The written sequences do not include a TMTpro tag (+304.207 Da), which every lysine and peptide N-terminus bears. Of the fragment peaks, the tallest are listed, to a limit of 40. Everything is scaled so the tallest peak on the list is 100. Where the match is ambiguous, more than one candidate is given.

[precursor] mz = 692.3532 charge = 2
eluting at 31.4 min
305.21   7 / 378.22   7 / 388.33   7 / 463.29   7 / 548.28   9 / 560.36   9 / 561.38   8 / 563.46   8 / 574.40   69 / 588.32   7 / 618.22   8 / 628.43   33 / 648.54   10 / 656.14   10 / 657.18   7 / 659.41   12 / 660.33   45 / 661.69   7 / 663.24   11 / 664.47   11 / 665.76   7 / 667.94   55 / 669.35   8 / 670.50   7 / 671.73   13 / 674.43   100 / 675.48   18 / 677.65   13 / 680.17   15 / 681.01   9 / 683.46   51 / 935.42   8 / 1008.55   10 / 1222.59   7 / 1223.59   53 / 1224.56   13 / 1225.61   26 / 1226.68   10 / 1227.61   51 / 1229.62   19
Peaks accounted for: parent-H2O^2+ 683.46 | b5 660.33 | b9 1008.55 | b4 563.46 | y11 935.42
Possible sequences:
#1 GSGGPGGAYGSGR (prob. 0.90)
Mods: only the fixed ones
Intensity explained: 15%
Cleavages seen: 4 of 12
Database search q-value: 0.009
From protein: Protein lingerer (lig, Q86S05)
Protein's organism: Drosophila melanogaster
Measured neutral mass: 1382.692 Da
Residues whose order the peaks leave open: G1-S2, G6-Y9, G10-R13

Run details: The specimen is from Drosophila melanogaster. Experimental condition: material: larval brain; extract: streptavidin pull-down of biotinylated proteins. Cleavage enzyme: trypsin. Fragment spectra were generated by CID and measured on Orbitrap Fusion Lumos. Fragment m/z values are accurate only to about 0.5.